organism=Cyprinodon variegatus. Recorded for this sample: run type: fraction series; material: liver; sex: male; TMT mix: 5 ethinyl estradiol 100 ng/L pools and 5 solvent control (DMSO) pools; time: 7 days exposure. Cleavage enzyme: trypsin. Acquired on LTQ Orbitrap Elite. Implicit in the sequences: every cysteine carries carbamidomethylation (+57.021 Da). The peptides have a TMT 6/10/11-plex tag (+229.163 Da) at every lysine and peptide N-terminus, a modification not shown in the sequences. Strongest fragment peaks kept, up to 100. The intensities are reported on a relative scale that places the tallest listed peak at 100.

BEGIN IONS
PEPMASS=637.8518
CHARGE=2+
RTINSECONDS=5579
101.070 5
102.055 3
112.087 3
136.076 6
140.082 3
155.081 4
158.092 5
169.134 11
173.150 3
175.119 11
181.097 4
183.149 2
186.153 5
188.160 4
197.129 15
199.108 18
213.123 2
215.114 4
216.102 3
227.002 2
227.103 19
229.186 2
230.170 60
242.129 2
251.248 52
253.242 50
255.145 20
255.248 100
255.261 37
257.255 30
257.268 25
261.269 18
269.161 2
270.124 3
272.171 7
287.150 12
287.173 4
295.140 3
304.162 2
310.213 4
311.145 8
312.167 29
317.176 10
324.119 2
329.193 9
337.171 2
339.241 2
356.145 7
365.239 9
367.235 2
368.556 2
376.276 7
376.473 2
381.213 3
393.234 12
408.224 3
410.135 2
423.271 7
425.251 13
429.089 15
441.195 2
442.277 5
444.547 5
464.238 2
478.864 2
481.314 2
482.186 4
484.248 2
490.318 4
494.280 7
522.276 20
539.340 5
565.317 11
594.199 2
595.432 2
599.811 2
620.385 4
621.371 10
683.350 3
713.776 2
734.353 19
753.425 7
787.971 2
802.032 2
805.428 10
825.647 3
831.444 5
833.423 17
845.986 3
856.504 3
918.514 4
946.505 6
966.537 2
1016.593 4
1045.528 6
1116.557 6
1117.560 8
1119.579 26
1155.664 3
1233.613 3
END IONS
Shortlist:
  YEDPVLGPR, probability 0.99
Chemical formula: C55[13C]4H92N13[15N]O17 | Precursor error: +1.7 ppm | Intensity explained: 32% | Bonds covered: 7 of 8 | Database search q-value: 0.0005 | From protein: Leucine--tRNA ligase, cytoplasmic (A0A3Q2D199) | Position in protein: 1124-1132 | Taxon: Cyprinodon variegatus | Measured neutral mass: 1273.689 Da | Order not fixed by the main ion series: D3-P4
Peak labels:
mz,ion
230.170,tag ion
312.167,y3-NH3
255.145,y2-NH3
522.276,b2
734.353,b4
833.423,b5
425.251,y4-NH3
393.234,b1
175.119,y1
621.371,y6-NH3
805.428,a5
365.239,a1
329.193,y3
753.425,y7
272.171,y2
494.280,a2
136.076,imm(Y)
946.505,b6
442.277,y4
158.092,y1-NH3
918.514,a6
310.213,int. PVL
102.055,imm(E)
112.087,imm(R-NH3)
367.235,int. PVLG
441.195,int. EDPV